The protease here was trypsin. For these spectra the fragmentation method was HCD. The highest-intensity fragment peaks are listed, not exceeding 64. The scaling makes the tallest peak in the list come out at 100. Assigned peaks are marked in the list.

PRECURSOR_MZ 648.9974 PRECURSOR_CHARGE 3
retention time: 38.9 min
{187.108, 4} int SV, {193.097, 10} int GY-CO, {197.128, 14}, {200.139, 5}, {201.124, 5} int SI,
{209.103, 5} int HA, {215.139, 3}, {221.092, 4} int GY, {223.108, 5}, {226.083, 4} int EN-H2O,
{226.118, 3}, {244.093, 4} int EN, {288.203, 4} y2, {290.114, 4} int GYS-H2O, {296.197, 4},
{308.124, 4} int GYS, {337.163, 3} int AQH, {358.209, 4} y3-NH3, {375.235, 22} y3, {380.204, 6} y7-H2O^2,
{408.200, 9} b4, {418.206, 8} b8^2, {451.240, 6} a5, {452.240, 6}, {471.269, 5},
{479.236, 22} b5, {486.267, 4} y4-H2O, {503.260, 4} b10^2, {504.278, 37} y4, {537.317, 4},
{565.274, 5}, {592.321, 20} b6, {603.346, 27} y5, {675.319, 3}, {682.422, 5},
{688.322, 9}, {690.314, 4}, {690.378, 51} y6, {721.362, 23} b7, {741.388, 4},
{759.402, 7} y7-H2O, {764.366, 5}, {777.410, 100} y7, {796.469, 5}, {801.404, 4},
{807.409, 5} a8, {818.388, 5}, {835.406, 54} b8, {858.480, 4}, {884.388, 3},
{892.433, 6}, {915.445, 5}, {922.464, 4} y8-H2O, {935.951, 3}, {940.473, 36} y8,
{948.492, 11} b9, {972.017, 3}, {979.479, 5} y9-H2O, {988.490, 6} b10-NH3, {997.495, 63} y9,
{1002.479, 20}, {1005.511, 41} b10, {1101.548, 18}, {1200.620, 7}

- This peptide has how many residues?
  It has 18 residues.

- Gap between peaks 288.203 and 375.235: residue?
  The match is serine (S): gap 87.032, residue mass 87.032.

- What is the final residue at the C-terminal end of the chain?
  R = arginine.

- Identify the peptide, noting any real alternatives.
    AAQHALENLGYSSVESIR (confidence 99%)

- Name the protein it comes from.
  Phosphoribosylformylglycinamidine synthase subunit PurS (purS, Q8KCS4), residues 22 to 39.